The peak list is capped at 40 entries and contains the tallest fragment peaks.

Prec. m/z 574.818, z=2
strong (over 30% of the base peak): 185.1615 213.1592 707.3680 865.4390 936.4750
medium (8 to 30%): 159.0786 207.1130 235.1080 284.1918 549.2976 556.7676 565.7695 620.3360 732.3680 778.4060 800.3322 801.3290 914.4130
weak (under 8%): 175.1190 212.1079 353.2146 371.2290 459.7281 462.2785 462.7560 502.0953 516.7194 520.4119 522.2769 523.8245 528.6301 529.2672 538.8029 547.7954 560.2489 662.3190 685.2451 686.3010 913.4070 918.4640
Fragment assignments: y1 +R = 175.12 | y5 = 549.30 | y6 +A = 620.34 | y7 +S = 707.37 | y8 +A = 778.41 | y9 +S = 865.44 | y10 +A = 936.48 | b2 +LV = 213.16 | b4 +AS = 371.23 | y10-H2O = 918.46 | b4-H2O = 353.21
Ranked matches:
  LVASASASSLSR, confident, 99%
PTMs: none
Share of listed intensity explained: 52%
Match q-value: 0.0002
Species: Toxoplasma gondii
Neutral mass: 1147.621 Da

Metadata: Sample species: Toxoplasma gondii ME49. Sample details: extract: streptavidin enrichment of biotinylated proteins, in-gel tryptic digest. Proteins were proteolysed with trypsin.